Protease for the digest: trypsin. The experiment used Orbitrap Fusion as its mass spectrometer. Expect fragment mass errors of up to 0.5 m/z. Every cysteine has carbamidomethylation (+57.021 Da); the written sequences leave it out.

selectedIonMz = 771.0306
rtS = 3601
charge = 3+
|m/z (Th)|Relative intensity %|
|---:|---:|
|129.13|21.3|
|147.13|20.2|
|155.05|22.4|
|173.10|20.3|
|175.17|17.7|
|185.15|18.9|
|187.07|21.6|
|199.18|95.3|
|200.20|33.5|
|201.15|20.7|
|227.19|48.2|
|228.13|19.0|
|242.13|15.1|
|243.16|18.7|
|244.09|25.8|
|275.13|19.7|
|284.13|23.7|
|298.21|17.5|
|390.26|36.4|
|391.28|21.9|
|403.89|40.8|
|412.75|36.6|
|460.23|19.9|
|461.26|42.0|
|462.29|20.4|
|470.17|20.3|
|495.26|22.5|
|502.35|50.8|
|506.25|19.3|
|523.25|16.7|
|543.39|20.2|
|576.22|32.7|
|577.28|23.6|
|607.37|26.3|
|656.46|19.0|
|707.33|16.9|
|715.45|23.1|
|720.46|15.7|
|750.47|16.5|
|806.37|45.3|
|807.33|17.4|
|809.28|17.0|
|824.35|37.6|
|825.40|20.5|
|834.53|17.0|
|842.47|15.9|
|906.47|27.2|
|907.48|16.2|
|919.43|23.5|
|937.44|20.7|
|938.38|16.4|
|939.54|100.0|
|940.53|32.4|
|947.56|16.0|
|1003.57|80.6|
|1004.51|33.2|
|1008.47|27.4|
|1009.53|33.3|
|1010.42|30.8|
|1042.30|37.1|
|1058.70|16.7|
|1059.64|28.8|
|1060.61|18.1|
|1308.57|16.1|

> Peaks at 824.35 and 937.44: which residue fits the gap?
The two peaks differ by 113.09; this matches leucine or isoleucine (L/I), residue mass 113.08.

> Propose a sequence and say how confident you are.
  HHDGEFTIADGQPGEITM(+15.99)ALR (99%)

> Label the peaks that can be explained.
m/z 1003.57: y9
m/z 502.35: y9++
m/z 806.37: b7-H2O
m/z 824.35: b7
m/z 412.75: b7++
m/z 390.26: b3
m/z 1004.51: y9 isotope
m/z 576.22: b5
m/z 1008.47: b9
m/z 906.47: y8
m/z 607.37: y5
m/z 919.43: b8-H2O
m/z 937.44: b8
m/z 825.40: b7 isotope
m/z 275.13: b2
m/z 506.25: y4
m/z 175.17: y1
m/z 807.33: b7-H2O isotope
m/z 907.48: y8 isotope
m/z 1308.57: b12
m/z 720.46: y6

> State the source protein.
Branched-chain-amino-acid aminotransferase (ilvE, A0R066), residues 326 to 346.

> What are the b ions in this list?
b2, b3, b5, b7, b8, b9 and b12.

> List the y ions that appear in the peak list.
y1, y4, y5, y6, y8 and y9.